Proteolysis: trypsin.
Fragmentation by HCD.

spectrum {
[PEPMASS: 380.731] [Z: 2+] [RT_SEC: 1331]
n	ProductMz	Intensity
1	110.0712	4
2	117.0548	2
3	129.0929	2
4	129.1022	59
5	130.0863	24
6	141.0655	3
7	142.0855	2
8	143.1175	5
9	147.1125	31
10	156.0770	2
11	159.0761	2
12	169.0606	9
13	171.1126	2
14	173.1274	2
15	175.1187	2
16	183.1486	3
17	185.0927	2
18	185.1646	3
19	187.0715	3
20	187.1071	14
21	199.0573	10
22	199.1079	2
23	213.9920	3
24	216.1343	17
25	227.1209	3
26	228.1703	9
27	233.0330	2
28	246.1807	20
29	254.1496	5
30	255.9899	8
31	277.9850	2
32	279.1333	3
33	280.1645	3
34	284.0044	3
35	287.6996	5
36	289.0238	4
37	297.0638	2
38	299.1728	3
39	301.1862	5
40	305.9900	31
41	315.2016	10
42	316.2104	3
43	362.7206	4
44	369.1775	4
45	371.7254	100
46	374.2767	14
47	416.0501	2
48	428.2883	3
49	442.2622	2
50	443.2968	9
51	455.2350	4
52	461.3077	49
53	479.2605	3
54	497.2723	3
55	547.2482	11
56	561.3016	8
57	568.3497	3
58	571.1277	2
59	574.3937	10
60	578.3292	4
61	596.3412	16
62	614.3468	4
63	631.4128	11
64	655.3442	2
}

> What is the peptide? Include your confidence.
  EGLSKVK (prob. 99%)

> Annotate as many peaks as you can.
{"147.11": "y1", "246.18": "y2", "374.28": "y3", "461.31": "y4", "574.39": "y5", "287.70": "y5^2", "631.41": "y6", "316.21": "y6^2", "187.07": "b2", "614.35": "b6", "129.10": "y1-H2O", "130.09": "y1-NH3", "228.17": "y2-H2O", "443.30": "y4-H2O", "169.06": "b2-H2O", "369.18": "b4-H2O", "497.27": "b5-H2O", "596.34": "b6-H2O", "159.08": "a2", "371.73": "prec-H2O^2", "143.12": "internal GL-CO", "171.11": "internal GL", "216.13": "internal SK", "315.20": "internal SKV", "428.29": "internal LSKV"}

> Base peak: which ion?
The annotation at m/z 371.7254 is prec-H2O^2, which stands for the whole peptide after loss of water.

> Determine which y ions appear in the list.
y1, y2, y3, y4, y5 and y6.

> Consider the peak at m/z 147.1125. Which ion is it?
The ion y1 gives the peak at m/z 147.1125; it corresponds to the last residue (K), charge 1+.

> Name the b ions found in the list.
b2 and b6.